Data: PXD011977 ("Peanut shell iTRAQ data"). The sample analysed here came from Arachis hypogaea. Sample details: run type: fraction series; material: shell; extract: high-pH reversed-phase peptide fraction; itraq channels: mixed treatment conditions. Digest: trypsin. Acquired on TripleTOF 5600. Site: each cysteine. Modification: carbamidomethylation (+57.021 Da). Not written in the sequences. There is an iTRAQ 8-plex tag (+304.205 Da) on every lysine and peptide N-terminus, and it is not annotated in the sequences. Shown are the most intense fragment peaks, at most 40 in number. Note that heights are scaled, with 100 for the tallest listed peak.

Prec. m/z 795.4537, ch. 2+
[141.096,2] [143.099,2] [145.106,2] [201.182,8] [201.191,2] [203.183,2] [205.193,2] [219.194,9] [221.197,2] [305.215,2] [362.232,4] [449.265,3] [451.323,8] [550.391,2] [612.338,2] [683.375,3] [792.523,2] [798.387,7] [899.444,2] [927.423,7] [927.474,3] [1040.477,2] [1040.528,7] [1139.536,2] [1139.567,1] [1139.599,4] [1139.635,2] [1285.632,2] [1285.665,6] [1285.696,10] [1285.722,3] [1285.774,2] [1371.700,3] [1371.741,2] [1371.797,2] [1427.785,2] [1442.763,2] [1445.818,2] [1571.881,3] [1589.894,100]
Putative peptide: GSYADELVK (confident)
Molecular formula: C57[13C]14H116N16[15N]2O22
Calculated mass: 1588.8922 Da
Precursor mass error: +0.4 ppm
Bond coverage: 7 of 8
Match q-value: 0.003
Observed mass: 1588.893 Da
Explained peaks: 305.22 is tag ion; 362.23 is b1; 449.27 is b2; 451.32 is y1; 550.39 is y2; 612.34 is b3; 683.38 is b4; 792.52 is y4; 798.39 is b5; 1040.53 is b7; 1139.60 is b8